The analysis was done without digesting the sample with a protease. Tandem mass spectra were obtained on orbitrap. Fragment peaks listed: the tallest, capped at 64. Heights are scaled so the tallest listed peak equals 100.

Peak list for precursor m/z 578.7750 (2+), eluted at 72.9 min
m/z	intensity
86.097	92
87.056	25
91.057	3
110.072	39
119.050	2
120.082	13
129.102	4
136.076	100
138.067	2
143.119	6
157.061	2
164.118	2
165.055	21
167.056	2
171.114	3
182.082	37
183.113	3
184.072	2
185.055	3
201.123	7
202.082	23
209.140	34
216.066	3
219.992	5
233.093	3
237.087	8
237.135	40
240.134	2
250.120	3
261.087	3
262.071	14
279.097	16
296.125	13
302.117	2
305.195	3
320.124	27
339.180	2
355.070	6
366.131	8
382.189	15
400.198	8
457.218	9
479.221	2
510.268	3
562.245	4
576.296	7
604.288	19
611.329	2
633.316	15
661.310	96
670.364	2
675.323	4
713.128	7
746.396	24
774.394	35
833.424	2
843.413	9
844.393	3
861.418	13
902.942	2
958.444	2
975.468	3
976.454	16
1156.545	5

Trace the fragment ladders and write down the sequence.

Neutral precursor mass: 1155.535 Da, from m/z 578.7750 at charge 2+.

Stepping through the b ions from the N-terminus, beginning from a proton (1.007):
b2 237.135: +236.128 = a gap, perhaps H + V
b3 400.198: +163.063 = Y
b4 457.218: +57.020 = G
b5 604.288: +147.070 = F
b6 661.310: +57.022 = G
b7 774.394: +113.084 = L/I
b8 861.418: +87.024 = S
b9 975.468: +114.050 = N
From the final b ion to the whole peptide (MH+ minus water): 163.06 = Y

Combined: (236.128 Da)YGFGLSNY. These steps give only the mass of each gap. Read L as L or I.

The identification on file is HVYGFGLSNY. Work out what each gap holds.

Gap 236.128 -> HV (236.127)
Total: 1155.535 Da calculated, 1155.535 Da from the precursor.

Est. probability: 0.99
Explained peaks:
  86.10 immonium L/I
  87.06 immonium N
  110.07 immonium H
  120.08 immonium F
  136.08 immonium Y
  143.12 GL-CO internal
  171.11 GL internal
  182.08 y1
  183.11 LS-H2O internal
  184.07 SN-H2O internal
  201.12 LS internal
  202.08 SN internal
  209.14 a2
  237.14 b2
  279.10 y2-NH3
  296.13 y2
  366.13 y3-NH3
  382.19 b3-H2O
  400.20 b3
  457.22 b4
  576.30 a5
  604.29 b5
  633.32 a6
  661.31 b6
  746.40 a7
  774.39 b7
  843.41 b8-H2O
  861.42 b8
  958.44 b9-NH3
  975.47 b9
  1156.55 precursor